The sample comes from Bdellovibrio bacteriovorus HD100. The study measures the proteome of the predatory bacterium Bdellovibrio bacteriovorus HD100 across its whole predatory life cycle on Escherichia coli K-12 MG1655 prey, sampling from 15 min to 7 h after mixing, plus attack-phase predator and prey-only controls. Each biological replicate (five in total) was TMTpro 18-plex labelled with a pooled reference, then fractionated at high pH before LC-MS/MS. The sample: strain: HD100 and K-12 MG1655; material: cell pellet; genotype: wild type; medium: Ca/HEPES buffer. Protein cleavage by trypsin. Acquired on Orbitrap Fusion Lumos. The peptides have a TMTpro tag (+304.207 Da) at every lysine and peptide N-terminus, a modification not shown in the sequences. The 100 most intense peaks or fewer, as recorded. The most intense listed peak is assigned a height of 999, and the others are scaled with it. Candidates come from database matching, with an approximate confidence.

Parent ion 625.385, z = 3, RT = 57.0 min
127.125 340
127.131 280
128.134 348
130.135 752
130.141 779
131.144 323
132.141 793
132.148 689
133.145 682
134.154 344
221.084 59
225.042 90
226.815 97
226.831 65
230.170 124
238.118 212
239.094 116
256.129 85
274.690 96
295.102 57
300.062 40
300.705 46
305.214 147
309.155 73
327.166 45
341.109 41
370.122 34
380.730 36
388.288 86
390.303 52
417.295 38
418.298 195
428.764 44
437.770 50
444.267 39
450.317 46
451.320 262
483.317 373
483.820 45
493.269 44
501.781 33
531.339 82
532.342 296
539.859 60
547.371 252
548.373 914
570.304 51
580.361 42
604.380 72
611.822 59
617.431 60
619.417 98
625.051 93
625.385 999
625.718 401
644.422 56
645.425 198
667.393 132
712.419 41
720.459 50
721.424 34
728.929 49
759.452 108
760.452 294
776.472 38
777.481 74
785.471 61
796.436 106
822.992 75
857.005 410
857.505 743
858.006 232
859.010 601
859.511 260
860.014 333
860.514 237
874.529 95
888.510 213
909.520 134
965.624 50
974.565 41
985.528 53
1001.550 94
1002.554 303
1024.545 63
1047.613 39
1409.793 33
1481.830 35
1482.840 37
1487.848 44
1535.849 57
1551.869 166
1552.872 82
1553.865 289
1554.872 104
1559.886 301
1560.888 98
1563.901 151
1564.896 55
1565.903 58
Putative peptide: LKDIESEK [almost certain, 99%]
Modified residues: only the fixed ones | Elemental formula: C65[13C]21H147N13[15N]6O25 | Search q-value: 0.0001 | Protein's organism: Bdellovibrio bacteriovorus | Stretches of unproven order: none
Assignments: 625.385 prec^3, 132.141 tag reporter, 130.141 tag reporter, 130.135 tag reporter, 132.148 tag reporter, 133.145 tag reporter, 625.718 prec^3 iso1, 483.317 b3^2, 128.134 tag reporter, 134.154 tag reporter, 127.125 tag reporter, 131.144 tag reporter, 127.131 tag reporter, 451.320 y1, 418.298 b1, 305.214 tag ion, 909.520 y5, 667.393 y3, 796.436 y4, 604.380 b5^2, 1024.545 y6, 539.859 b4^2, 390.303 a1, 965.624 b3, 728.929 y7^2, 483.820 b3^2 iso1, 580.361 y2, 712.419 b7^2, 417.295 b2-NH3^2
Probably mixed in: LNIDQNPGTAPK/3 at m/z 626.03, with 532.342 b2, 548.373 y2, 645.425 b3, 720.459 y4, 760.452 b4, 777.481 y5, 874.529 y6, 888.510 b5, 1002.554 b6